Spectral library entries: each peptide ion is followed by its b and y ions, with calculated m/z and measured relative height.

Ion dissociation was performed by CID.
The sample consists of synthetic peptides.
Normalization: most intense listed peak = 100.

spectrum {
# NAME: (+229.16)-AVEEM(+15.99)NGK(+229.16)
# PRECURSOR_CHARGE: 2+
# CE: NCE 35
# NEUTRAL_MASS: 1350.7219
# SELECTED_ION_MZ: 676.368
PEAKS
301.207|14 (b(1)),
376.276|9 (y(1)),
400.276|13 (b(2)),
412.213|1 (y(5)++),
433.297|6 (y(2)),
476.734|6 (y(6)++),
526.268|2 (y(7)++),
529.318|20 (b(3)),
547.340|12 (y(3)),
658.361|100 (b(4)),
694.376|5 (y(4)),
805.396|5 (b(5)),
823.418|13 (y(5)),
919.439|3 (b(6)),
952.461|5 (y(6)),
976.461|1 (b(7)),
1051.529|5 (y(7))
}

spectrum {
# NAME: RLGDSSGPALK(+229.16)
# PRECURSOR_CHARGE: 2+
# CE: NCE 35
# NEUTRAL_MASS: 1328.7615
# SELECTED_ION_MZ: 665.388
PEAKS
270.192|2 (b(2)),
327.214|1 (b(3)),
376.276|25 (y(1)),
421.212|2 (b(9)++),
442.241|95 (b(4)),
444.771|4 (y(7)++),
477.754|3 (b(10)++),
489.360|10 (y(2)),
502.285|2 (y(8)++),
529.273|6 (b(5)),
530.795|2 (y(9)++),
560.397|3 (y(3)),
587.337|12 (y(10)++),
616.305|12 (b(6)),
673.326|3 (b(7)),
714.471|10 (y(5)),
801.503|9 (y(6)),
841.416|5 (b(9)),
888.535|100 (y(7)),
954.500|12 (b(10)),
1003.562|2 (y(8)),
1060.584|3 (y(9)),
1173.668|25 (y(10))
}

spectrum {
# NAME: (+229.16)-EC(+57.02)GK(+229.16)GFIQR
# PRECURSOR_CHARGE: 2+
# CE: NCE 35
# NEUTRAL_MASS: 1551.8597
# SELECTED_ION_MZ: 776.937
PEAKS
303.178|5 (y(2)),
359.213|16 (b(1)),
416.262|5 (y(3)),
467.265|3 (b(4)++),
489.308|3 (y(6)++),
495.776|4 (b(5)++),
517.819|6 (y(7)++),
519.243|10 (b(2)),
563.330|5 (y(4)),
569.310|20 (b(6)++),
576.265|3 (b(3)),
597.834|100 (y(8)++),
620.352|20 (y(5)),
625.852|20 (b(7)++),
689.881|56 (b(8)++),
933.523|14 (b(4)),
977.609|6 (y(6)),
990.544|6 (b(5)),
1034.631|12 (y(7)),
1137.613|9 (b(6)),
1194.661|25 (y(8)),
1250.697|12 (b(7)),
1378.755|47 (b(8))
}

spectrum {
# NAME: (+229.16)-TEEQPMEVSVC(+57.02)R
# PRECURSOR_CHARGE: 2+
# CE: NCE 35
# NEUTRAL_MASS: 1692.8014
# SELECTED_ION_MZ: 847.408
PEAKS
331.218|12 (b(1)),
335.150|2 (y(2)),
434.218|4 (y(3)),
460.260|31 (b(2)),
489.231|3 (y(8)++),
521.250|15 (y(4)),
589.303|65 (b(3)),
617.781|2 (y(10)++),
620.318|56 (y(5)),
682.303|2 (y(11)++),
717.362|100 (b(4)),
749.361|8 (y(6)),
814.414|16 (b(5)),
880.402|5 (y(7)),
945.455|15 (b(6)),
977.454|93 (y(8)),
1074.497|55 (b(7)),
1105.513|40 (y(9)),
1173.566|35 (b(8)),
1234.555|33 (y(10)),
1260.598|11 (b(9)),
1359.666|5 (b(10)),
1363.598|18 (y(11)),
1519.697|19 (b(11))
}

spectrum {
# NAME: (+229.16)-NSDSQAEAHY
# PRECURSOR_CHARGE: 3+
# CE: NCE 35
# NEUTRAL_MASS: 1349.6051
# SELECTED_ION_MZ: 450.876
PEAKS
182.081|6 (y(1)),
260.114|2 (y(4)++),
295.632|14 (y(5)++),
319.140|7 (y(2)),
344.213|2 (b(1)),
359.661|24 (y(6)++),
390.177|31 (y(3)),
403.177|14 (y(7)++),
431.245|18 (b(2)),
460.691|2 (y(8)++),
504.207|1 (y(9)++),
519.220|51 (y(4)),
546.272|17 (b(3)),
585.273|16 (b(9)++),
590.257|100 (y(5)),
633.304|11 (b(4)),
718.315|19 (y(6)),
761.363|5 (b(5)),
805.348|2 (y(7)),
832.400|1 (b(6))
}

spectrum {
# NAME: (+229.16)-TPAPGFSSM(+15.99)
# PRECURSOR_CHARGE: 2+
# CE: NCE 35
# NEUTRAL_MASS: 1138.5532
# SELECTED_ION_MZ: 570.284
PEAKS
166.053|4 (y(1)),
253.085|9 (y(2)),
331.218|9 (b(1)),
340.117|19 (y(3)),
487.186|15 (y(4)),
499.308|100 (b(3)),
544.207|6 (y(5)),
641.260|87 (y(6)),
653.382|4 (b(5)),
800.450|32 (b(6)),
809.350|9 (y(8)),
887.482|19 (b(7)),
974.514|17 (b(8))
}

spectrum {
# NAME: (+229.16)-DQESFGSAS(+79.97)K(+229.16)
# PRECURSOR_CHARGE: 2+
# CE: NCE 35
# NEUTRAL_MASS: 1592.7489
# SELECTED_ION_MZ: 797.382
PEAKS
345.197|67 (b(1)),
376.276|100 (y(1)),
453.220|1 (y(6)++),
473.256|31 (b(2)),
496.736|4 (y(7)++),
543.274|13 (y(2)),
602.298|78 (b(3)),
614.311|9 (y(3)),
625.287|7 (y(9)++),
689.330|48 (b(4)),
701.343|20 (y(4)),
758.365|77 (y(5)),
836.399|27 (b(5)),
893.420|14 (b(6)),
905.433|24 (y(6)),
980.452|13 (b(7)),
992.465|29 (y(7)),
1051.489|13 (b(8)),
1121.508|53 (y(8)),
1218.488|6 (b(9)),
1249.566|4 (y(9))
}

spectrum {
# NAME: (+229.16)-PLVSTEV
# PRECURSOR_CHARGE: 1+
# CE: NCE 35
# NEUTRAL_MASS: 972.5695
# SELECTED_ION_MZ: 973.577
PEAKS
440.307|45 (b(2)),
539.375|67 (b(3)),
626.407|33 (b(4)),
727.455|25 (b(5)),
856.498|100 (b(6))
}

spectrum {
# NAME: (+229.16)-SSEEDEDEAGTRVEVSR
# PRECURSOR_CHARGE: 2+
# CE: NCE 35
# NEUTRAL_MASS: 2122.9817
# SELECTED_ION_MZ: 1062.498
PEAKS
361.219|7 (y(3)),
404.234|3 (b(2)),
487.773|3 (y(9)++),
533.277|4 (b(3)),
552.294|4 (y(10)++),
589.330|4 (y(5)),
609.807|1 (y(11)++),
662.319|12 (b(4)),
674.329|9 (y(12)++),
731.842|5 (y(13)++),
768.337|1 (b(12)++),
777.346|99 (b(5)),
796.363|5 (y(14)++),
846.479|1 (y(7)),
860.885|7 (y(15)++),
882.392|4 (b(14)++),
903.501|3 (y(8)),
904.401|9 (y(16)++),
906.389|14 (b(6)),
931.926|8 (b(15)++),
974.538|29 (y(9)),
975.442|24 (b(16)++),
1021.416|100 (b(7)),
1103.580|71 (y(10)),
1150.458|22 (b(8)),
1218.607|11 (y(11)),
1221.496|4 (b(9)),
1278.517|5 (b(10)),
1347.650|42 (y(12)),
1379.565|3 (b(11)),
1462.677|9 (y(13)),
1535.666|4 (b(12)),
1591.719|5 (y(14)),
1634.734|4 (b(13)),
1763.777|9 (b(14)),
1862.845|3 (b(15)),
1949.877|3 (b(16))
}

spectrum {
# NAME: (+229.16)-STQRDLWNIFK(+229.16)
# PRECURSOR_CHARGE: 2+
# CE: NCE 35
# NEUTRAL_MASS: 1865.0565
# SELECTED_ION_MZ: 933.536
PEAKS
317.202|2 (b(1)),
376.276|42 (y(1)),
418.250|3 (b(2)),
465.764|1 (b(6)++),
523.344|49 (y(2)),
546.308|5 (b(3)),
615.825|24 (b(8)++),
636.428|19 (y(3)),
660.885|17 (y(8)++),
672.367|17 (b(9)++),
702.410|19 (b(4)),
724.914|8 (y(9)++),
745.901|15 (b(10)++),
750.471|29 (y(4)),
775.438|20 (y(10)++),
817.437|87 (b(5)),
936.550|2 (y(5)),
1049.635|100 (y(6)),
1116.600|16 (b(7)),
1164.661|30 (y(7)),
1230.643|24 (b(8)),
1320.763|8 (y(8)),
1343.727|30 (b(9)),
1448.821|1 (y(9)),
1490.795|40 (b(10)),
1549.869|5 (y(10))
}